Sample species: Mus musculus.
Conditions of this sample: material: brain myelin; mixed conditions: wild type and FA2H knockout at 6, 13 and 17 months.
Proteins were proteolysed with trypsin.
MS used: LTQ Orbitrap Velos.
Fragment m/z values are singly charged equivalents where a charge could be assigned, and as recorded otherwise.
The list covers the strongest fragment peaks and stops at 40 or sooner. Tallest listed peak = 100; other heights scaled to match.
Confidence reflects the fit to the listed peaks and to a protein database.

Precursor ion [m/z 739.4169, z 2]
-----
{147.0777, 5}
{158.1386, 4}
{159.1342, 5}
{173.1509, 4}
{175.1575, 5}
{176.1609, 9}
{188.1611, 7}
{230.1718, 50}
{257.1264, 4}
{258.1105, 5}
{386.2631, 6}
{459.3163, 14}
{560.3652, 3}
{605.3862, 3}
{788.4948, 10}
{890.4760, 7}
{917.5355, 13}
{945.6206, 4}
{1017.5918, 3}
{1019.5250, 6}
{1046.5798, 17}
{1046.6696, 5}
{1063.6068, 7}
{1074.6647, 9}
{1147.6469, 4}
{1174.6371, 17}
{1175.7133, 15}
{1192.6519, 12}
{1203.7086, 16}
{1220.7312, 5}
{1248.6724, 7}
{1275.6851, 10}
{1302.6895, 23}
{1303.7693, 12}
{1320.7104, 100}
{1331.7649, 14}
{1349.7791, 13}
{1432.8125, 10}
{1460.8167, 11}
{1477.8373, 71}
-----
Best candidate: TK[TMT6plex]EK[TMT6plex]EEQQ - 99%
Theoretical neutral mass: 1476.8190 Da
Precursor error: +0.2 ppm
Bond coverage: 5 of 7
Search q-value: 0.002
Species: Mus musculus
Neutral mass: 1476.819 Da
Fragment assignments: 1477.84: precursor, 230.17: tag ion, 1203.71: b6, 1175.71: a6, 459.32: b2, 1331.76: b7, 1303.77: a7, 1074.66: b5, 1019.53: y6, 147.08: y1, 1046.67: a5, 258.11: y2-NH3, 257.13: y2-H2O, 945.62: b4, 560.37: a3